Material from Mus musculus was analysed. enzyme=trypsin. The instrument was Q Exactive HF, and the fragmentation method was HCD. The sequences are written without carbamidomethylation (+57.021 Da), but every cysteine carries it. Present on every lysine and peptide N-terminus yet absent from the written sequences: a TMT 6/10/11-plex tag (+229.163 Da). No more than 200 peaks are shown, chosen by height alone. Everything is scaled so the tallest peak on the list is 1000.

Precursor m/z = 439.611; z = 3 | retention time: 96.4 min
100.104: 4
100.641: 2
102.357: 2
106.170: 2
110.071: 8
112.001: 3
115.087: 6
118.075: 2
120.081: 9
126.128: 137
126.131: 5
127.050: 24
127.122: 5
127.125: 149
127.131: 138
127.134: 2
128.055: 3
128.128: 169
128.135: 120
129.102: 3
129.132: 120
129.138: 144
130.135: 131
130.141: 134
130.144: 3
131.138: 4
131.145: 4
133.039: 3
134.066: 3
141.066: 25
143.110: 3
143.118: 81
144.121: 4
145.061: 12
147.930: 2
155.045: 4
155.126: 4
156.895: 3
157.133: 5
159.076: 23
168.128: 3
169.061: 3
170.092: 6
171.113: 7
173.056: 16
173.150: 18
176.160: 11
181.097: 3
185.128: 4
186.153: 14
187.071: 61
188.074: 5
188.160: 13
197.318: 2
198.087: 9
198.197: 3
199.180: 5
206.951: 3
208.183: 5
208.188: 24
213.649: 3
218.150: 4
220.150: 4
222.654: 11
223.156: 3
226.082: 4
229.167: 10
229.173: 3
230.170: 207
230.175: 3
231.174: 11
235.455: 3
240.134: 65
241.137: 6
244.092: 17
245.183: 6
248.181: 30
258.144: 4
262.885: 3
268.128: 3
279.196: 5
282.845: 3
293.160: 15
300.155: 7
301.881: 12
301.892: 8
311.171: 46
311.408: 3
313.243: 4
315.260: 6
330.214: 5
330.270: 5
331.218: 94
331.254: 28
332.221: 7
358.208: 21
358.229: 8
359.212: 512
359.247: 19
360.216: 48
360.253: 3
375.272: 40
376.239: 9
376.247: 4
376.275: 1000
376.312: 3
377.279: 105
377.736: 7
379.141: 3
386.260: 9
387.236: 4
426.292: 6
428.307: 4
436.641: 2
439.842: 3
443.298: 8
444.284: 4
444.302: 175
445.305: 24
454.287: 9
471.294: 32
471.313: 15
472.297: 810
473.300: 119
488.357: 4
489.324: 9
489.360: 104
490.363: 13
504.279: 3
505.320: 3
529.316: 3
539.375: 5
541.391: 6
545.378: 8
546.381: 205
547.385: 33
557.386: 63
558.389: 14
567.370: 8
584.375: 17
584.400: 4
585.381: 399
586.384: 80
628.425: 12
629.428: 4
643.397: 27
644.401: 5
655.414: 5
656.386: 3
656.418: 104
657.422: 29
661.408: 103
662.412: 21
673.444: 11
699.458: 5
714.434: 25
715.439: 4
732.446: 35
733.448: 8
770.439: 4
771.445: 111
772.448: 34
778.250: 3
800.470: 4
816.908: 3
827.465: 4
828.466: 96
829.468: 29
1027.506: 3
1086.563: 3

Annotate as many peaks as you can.
376.275: y_1+ +K, 489.360: y_2+ +L, 245.183: y_2++, 546.381: y_3+ +G, 661.408: y_4+ +D, 732.446: y_5+ +A, 359.212: b_1+ +E, 472.297: b_2+ +I, 585.381: b_3+ +I, 656.418: b_4+ +A, 771.445: b_5+ +D, 828.466: b_6+ +G, 359.247: y_1-NH3+, 643.397: y_4-H2O+, 714.434: y_5-H2O+, 471.294: y_7-NH3++, 454.287: b_2-H2O+, 567.370: b_3-H2O+, 331.218: a_1+, 444.302: a_2+, 557.386: a_3+, 628.425: a_4+, 800.470: a_6+, 143.118: GL-CO internal, 145.061: DG-CO internal, 157.133: IA-CO internal, 159.076: AD-CO internal, 171.113: GL internal, 173.056: DG internal, 185.128: IA internal, 187.071: AD internal, 244.092: ADG internal, 300.155: IAD internal, 230.170: whole tag, 126.128: reporter ion, 126.131: reporter ion, 127.122: reporter ion, 127.125: reporter ion, 127.131: reporter ion, 127.134: reporter ion, 128.128: reporter ion, 128.135: reporter ion, 129.132: reporter ion, 129.138: reporter ion, 130.135: reporter ion, 130.141: reporter ion, 130.144: reporter ion, 131.138: reporter ion, 131.145: reporter ion, 144.121: GL-CO internal iso1, 188.074: AD internal iso1, 231.174: whole tag iso1, 332.221: a_1+ iso1, 360.216: b_1+ iso1, 360.253: y_1-NH3+ iso1, 377.279: y_1+ iso1, 445.305: a_2+ iso1, 473.300: b_2+ iso1, 490.363: y_2+ iso1, 547.385: y_3+ iso1, 558.389: a_3+ iso1, 586.384: b_3+ iso1, 629.428: a_4+ iso1, 644.401: y_4-H2O+ iso1, 657.422: b_4+ iso1, 662.412: y_4+ iso1, 715.439: y_5-H2O+ iso1, 733.448: y_5+ iso1, 772.448: b_5+ iso1, 829.468: b_6+ iso1

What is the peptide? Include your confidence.
EIIADGLK (99%)

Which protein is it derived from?
Titin (Ttn, A2ASS6), residues 32756 to 32763.

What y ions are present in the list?
y1, y2, y3, y4 and y5.